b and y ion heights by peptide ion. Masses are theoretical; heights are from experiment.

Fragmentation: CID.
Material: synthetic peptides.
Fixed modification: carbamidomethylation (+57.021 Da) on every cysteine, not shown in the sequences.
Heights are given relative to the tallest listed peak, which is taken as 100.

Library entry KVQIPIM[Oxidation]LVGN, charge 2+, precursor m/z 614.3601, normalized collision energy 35
190.08|6% y2 / 228.17|1% b2
289.15|4% y3 / 356.23|6% b3
402.23|4% y4 / 469.31|100% b4
470.29|29% b8(2+) / 519.82|49% b9(2+)
548.33|12% b10(2+) / 549.27|13% y5
566.37|1% b5 / 679.45|9% b6
759.41|97% y7 / 826.49|7% b7
872.49|12% y8 / 939.57|13% b8
1000.55|2% y9 / 1038.64|43% b9
1095.66|12% b10

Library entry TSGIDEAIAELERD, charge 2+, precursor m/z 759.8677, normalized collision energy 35
246.11|1% b3 / 290.15|9% y2
359.19|4% b4 / 419.19|14% y3
474.22|6% b5 / 532.27|29% y4
580.78|2% y10(2+) / 603.26|7% b6
637.32|9% y11(2+) / 661.32|41% y5
665.83|8% y12(2+) / 674.30|15% b7
693.35|100% b13(2+) / 709.34|14% y13(2+)
732.35|98% y6 / 787.38|24% b8
845.44|33% y7 / 858.42|17% b9
916.47|23% y8 / 987.46|16% b10
1045.52|13% y9 / 1100.55|8% b11
1160.54|33% y10 / 1229.59|9% b12
1273.63|4% y11 / 1330.65|5% y12

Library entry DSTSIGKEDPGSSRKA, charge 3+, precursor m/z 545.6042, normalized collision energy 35
351.70|100% y7(2+) / 409.70|1% b8(2+)
461.28|2% y4 / 548.32|1% y5
566.29|10% y11(2+) / 605.34|9% y6
622.83|9% y12(2+) / 666.35|17% y13(2+)
702.39|7% y7 / 716.87|8% y14(2+)
818.39|2% b8 / 933.42|31% b9

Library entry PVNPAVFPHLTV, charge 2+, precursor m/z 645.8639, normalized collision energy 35
197.13|6% b2 / 219.13|1% y2
311.17|38% b3 / 408.22|2% b4
442.26|2% y8(2+) / 469.28|11% y4
479.26|10% b5 / 480.26|36% b9(2+)
490.78|3% y9(2+) / 536.80|49% b10(2+)
547.80|31% y10(2+) / 566.33|43% y5
578.33|87% b6 / 587.32|84% b11(2+)
597.34|6% y11(2+) / 713.40|100% y6
725.40|23% b7 / 812.47|10% y7
822.45|3% b8 / 883.50|5% y8
959.51|8% b9 / 980.56|70% y9
1072.59|4% b10 / 1094.60|37% y10
1173.64|3% b11 / 1193.67|2% y11